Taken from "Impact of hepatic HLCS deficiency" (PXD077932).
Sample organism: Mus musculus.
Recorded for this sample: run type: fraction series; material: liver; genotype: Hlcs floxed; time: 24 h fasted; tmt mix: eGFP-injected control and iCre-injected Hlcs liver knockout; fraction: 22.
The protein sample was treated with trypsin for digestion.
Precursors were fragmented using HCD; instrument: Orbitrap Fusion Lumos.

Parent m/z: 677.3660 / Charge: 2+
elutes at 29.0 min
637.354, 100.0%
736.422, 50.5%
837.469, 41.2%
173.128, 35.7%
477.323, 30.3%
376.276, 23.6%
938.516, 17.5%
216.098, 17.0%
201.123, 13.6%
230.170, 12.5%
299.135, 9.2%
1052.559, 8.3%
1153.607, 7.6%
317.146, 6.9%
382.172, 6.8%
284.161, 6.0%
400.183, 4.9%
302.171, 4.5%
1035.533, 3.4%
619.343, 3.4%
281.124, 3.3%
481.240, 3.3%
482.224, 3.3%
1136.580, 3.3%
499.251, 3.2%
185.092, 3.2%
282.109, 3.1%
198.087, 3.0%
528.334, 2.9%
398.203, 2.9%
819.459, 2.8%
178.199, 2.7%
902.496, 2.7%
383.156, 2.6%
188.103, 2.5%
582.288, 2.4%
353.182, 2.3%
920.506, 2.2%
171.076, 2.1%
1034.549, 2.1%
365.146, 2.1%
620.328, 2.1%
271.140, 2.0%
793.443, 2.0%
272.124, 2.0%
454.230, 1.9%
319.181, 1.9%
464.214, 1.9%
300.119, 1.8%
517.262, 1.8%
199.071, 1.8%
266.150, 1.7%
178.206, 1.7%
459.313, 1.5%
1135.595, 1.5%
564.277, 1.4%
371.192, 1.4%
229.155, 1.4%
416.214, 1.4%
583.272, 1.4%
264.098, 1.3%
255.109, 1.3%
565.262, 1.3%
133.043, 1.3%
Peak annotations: 376.28 is y1; 477.32 is y2; 637.35 is y3; 736.42 is y4; 837.47 is y5; 938.52 is y6; 1052.56 is y7; 1153.61 is y8; 201.12 is b2; 302.17 is b3; 416.21 is b4; 517.26 is b5; 459.31 is y2-18; 619.34 is y3-18; 620.33 is y3-17; 819.46 is y5-18; 920.51 is y6-18; 1034.55 is y7-18; 1035.53 is y7-17; 1135.60 is y8-18; 1136.58 is y8-17; 284.16 is b3-18; 398.20 is b4-18; 499.25 is b5-18; 173.13 is a2; 188.10 is int(TN-28); 198.09 is int(TN-18); 216.10 is int(TN); 299.14 is int(TNT-18); 317.15 is int(TNT); 133.04 is C(cam) immonium; 230.17 is cleaved tag
Assignment: SITNTTVC(+57.02)TK(+229.16) (0.99)
Mods: carbamidomethylation on C8 and a TMT 6/10/11-plex tag on K10
Elemental formula: C53[13C]4H101N14[15N]O20S
Calculated mass: 1352.7173 Da
Precursor mass error: +0.1 ppm
Explained intensity: 85%
Backbone bonds with an ion: 8 of 9
Organism: Mus musculus